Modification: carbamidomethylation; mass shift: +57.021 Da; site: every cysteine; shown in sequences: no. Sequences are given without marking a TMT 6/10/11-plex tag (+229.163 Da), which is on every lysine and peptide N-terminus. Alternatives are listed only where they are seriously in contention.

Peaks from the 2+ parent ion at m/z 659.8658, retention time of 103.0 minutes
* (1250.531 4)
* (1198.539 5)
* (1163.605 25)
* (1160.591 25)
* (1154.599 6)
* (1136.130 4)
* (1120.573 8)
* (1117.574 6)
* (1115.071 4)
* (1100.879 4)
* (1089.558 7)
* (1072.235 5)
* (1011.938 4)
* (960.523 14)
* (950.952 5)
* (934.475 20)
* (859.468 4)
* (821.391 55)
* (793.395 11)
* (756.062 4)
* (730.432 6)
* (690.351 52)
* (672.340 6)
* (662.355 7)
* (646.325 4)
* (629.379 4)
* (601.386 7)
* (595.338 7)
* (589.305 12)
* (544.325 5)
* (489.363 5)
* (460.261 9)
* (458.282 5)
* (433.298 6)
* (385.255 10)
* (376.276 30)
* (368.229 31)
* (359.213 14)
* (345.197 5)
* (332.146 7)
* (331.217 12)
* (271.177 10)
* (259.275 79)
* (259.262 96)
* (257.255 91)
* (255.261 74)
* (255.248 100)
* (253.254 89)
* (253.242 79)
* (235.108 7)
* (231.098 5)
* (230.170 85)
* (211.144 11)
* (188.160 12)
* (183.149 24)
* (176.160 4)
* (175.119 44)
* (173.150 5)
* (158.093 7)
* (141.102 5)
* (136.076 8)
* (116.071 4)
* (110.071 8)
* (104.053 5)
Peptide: ETETMLPIR (very high)
Explained intensity: 32% | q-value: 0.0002 | Taxon: Mytilus galloprovincialis | Order not fixed by the main ion series: P7-I8
Ion assignments:
* (1250.531 4) = ?
* (1198.539 5) = ?
* (1163.605 25) = ?
* (1160.591 25) = ?
* (1154.599 6) = ?
* (1136.130 4) = ?
* (1120.573 8) = ?
* (1117.574 6) = ?
* (1115.071 4) = ?
* (1100.879 4) = ?
* (1089.558 7) = ?
* (1072.235 5) = ?
* (1011.938 4) = ?
* (960.523 14) = y8
* (950.952 5) = ?
* (934.475 20) = b6
* (859.468 4) = y7
* (821.391 55) = b5
* (793.395 11) = a5
* (756.062 4) = ?
* (730.432 6) = y6
* (690.351 52) = b4
* (672.340 6) = b4-H2O
* (662.355 7) = a4
* (646.325 4) = ?
* (629.379 4) = y5
* (601.386 7) = ?
* (595.338 7) = ?
* (589.305 12) = b3
* (544.325 5) = ?
* (489.363 5) = ?
* (460.261 9) = b2
* (458.282 5) = ?
* (433.298 6) = ?
* (385.255 10) = y3
* (376.276 30) = ?
* (368.229 31) = y3-NH3
* (359.213 14) = b1
* (345.197 5) = ?
* (332.146 7) = TET internal
* (331.217 12) = a1
* (271.177 10) = y2-NH3
* (259.275 79) = ?
* (259.262 96) = ?
* (257.255 91) = ?
* (255.261 74) = ?
* (255.248 100) = ?
* (253.254 89) = ?
* (253.242 79) = ?
* (235.108 7) = ?
* (231.098 5) = ?
* (230.170 85) = whole tag
* (211.144 11) = ?
* (188.160 12) = ?
* (183.149 24) = ?
* (176.160 4) = ?
* (175.119 44) = y1
* (173.150 5) = ?
* (158.093 7) = y1-NH3
* (141.102 5) = ?
* (136.076 8) = ?
* (116.071 4) = ?
* (110.071 8) = ?
* (104.053 5) = imm. M

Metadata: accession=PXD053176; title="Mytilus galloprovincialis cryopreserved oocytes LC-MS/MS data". The sample material stems from Mytilus galloprovincialis. Recorded for this sample: material: oocytes; multiplexed conditions: seawater control, DMSO 1.5 M, ethylene glycol 1.5 M, each cryoprotectant with flash freezing or monitored slow freezing; fraction: 3. The protease used was trypsin. Source instrument: LTQ Orbitrap Elite.